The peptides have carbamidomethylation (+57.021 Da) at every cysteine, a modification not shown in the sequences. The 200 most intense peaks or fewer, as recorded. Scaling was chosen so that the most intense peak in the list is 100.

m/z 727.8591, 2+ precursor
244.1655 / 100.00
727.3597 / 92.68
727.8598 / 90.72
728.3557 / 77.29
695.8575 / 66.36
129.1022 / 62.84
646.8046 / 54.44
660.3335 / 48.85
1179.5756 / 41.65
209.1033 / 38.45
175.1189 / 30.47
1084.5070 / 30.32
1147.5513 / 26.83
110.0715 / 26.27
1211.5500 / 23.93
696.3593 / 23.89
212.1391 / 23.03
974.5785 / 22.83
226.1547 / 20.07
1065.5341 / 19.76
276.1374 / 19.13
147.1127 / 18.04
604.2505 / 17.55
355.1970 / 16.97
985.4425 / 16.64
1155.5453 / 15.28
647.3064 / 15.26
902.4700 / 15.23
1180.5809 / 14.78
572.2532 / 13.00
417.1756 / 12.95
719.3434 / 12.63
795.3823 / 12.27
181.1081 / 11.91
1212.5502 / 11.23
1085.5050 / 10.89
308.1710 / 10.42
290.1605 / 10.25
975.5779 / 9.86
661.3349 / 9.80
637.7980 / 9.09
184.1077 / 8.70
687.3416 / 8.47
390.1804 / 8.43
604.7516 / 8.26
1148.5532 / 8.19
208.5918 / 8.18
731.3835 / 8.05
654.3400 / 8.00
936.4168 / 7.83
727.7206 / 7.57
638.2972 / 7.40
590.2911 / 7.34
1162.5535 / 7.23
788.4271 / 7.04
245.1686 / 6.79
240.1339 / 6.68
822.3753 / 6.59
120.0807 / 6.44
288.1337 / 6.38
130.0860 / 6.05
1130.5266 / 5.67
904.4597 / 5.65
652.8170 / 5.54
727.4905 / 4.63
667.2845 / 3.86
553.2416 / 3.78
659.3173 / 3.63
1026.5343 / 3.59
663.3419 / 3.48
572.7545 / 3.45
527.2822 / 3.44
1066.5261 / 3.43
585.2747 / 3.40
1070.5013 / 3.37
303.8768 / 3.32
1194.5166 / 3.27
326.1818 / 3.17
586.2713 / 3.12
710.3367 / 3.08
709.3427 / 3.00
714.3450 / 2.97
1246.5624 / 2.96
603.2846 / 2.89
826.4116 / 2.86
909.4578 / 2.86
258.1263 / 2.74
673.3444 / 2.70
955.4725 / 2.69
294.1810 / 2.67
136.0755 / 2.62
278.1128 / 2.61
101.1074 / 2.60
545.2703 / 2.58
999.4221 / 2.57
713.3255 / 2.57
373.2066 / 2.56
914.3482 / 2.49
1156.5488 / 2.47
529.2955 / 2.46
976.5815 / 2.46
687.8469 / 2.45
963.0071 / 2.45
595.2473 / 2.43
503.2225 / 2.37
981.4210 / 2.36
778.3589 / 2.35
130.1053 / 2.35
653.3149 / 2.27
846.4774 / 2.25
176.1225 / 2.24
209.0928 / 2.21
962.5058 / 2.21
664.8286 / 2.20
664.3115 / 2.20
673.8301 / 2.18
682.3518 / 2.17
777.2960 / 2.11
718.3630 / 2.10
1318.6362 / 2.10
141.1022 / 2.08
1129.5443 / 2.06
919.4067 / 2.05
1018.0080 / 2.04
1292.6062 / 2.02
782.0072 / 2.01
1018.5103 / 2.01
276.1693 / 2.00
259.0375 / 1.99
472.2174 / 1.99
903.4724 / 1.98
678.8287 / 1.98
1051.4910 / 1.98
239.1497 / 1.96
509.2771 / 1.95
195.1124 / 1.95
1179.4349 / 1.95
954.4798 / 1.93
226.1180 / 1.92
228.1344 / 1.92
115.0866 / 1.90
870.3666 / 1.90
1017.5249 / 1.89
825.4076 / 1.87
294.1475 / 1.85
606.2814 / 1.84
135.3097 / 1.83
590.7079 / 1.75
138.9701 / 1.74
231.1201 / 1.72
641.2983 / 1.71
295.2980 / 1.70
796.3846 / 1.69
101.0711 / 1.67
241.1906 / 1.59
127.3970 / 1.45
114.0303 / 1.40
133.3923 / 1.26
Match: M(ox)KNYNKPW(kyn)EPK [0.90]
Precursor mass error: +0.9 ppm; Backbone bonds with an ion: 9 of 10; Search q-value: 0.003; Source protein: ATP synthase F(0) complex subunit 8 (MT-ATP8, P03928); Neutral mass: 1453.704 Da; Residues whose order the peaks leave open: P7-W8
Ion assignments:
y2+	244.1655
parent++	727.8598
parent++ 13C	728.3557
parent-CH4SO++	695.8575
y1-H2O+	129.1022
y5+	660.3335
y9+	1179.5756
b9-CH4SO+	1147.5513
b9+	1211.5500
parent-CH4SO++ 13C	696.3593
b2-CH4SO+	212.1391
y2-H2O+	226.1547
y8+	1065.5341
b2+	276.1374
y1+	147.1127
y3-H2O+	355.1970
y7+	902.4700
y9+ 13C	1180.5809
internal-PW(kyn)E	417.1756
parent-NH3++	719.3434
b6+	795.3823
b9+ 13C	1212.5502
y5+ 13C	661.3349
b3+	390.1804
b9-CH4SO+ 13C	1148.5532
b6-CH4SO+	731.3835
y10++	654.3400
y9++	590.2911
y9-NH3+	1162.5535
y6+	788.4271
y2+ 13C	245.1686
y1-NH3+	130.0860
b5+	667.2845
b4+	553.2416
b9-NH3+	1194.5166
b3-CH4SO+	326.1818
b5-CH4SO+	603.2846
b2-H2O+	258.1263
imm. Y	136.0755
imm. K	101.1074
y4-H2O+	545.2703
y3+	373.2066
b6-NH3+	778.3589
y1-H2O+ 13C	130.1053
b8-CH4SO+	1018.5103
y7+ 13C	903.4724
b9++	606.2814
b6+ 13C	796.3846

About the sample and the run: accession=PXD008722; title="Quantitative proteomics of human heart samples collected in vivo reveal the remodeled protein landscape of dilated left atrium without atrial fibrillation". Source organism: Homo sapiens. Sample conditions: material: right atrium biopsy; clinical group: mitral valve regurgitation; fraction: 7. Proteins were cut into peptides with trypsin. Mass spectrometer: Q Exactive. Fragmentation method: HCD.